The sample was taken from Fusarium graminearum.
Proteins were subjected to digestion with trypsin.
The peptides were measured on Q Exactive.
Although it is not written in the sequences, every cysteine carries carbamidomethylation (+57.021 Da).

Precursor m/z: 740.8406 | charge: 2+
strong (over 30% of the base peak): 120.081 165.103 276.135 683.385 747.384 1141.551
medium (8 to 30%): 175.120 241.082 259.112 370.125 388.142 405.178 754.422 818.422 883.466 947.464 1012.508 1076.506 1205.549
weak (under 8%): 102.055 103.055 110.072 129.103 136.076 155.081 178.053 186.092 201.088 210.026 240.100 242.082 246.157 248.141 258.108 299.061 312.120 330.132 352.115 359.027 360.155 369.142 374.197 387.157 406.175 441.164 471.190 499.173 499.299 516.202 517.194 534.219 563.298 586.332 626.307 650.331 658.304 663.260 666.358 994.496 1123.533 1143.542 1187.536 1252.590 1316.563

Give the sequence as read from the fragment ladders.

In neutral form, the 2+ precursor at m/z 740.8406 has a mass of 1479.667 Da.

Stepping through the y ions from the C-terminus, beginning from water plus a proton (19.018):
y1 175.120: +156.102 = R
y2 246.157: +71.037 = A
y ion 563.298: +317.141 = a gap of unknown composition
y ion 650.331: +87.033 = S
y ion 747.384: +97.053 = P
y ion 818.422: +71.038 = A
y ion 947.464: +129.042 = E
y ion 1076.506: +129.042 = E
y ion 1205.549: +129.043 = E
Step from the final y ion to the whole peptide (MH+): 275.12 = a gap that fits F + Q, or K + M(+15.99) (order open)

b-ion series, N-terminus onward, starting at 1.007 (a proton):
b2 276.135: +275.128 = a gap that fits F + Q, or K + M(+15.99) (order open)
b3 405.178: +129.043 = E
b4 534.219: +129.041 = E
b5 663.260: +129.041 = E

Reading, N- to C-terminus: (275.128 Da)EEEAPS(317.141 Da)AR (unresolved stretches are given as masses).

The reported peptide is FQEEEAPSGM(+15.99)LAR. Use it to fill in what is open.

Gap 275.128 -> FQ (275.127)
Gap 317.141 -> GM(+15.99)L (317.141)
Its calculated mass is 1479.666 Da, and the precursor gives 1479.667.

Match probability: 0.99
Annotation: [(102.06, "imm. E"), (120.08, "imm. F"), (175.12, "y1"), (201.09, "EA internal"), (240.10, "QE-H2O internal"), (246.16, "y2"), (248.14, "a2"), (258.11, "QE internal"), (276.14, "b2"), (312.12, "EEA-H2O internal"), (330.13, "EEA internal"), (374.20, "y7^2"), (405.18, "b3"), (499.30, "y5-CH4SO"), (517.19, "b4-NH3"), (534.22, "b4"), (563.30, "y5"), (586.33, "y6-CH4SO"), (650.33, "y6"), (658.30, "y12-H2O^2"), (663.26, "b5"), (683.39, "y7-CH4SO"), (747.38, "y7"), (754.42, "y8-CH4SO"), (818.42, "y8"), (883.47, "y9-CH4SO"), (947.46, "y9"), (1012.51, "y10-CH4SO"), (1076.51, "y10"), (1141.55, "y11-CH4SO"), (1187.54, "y11-H2O"), (1205.55, "y11")]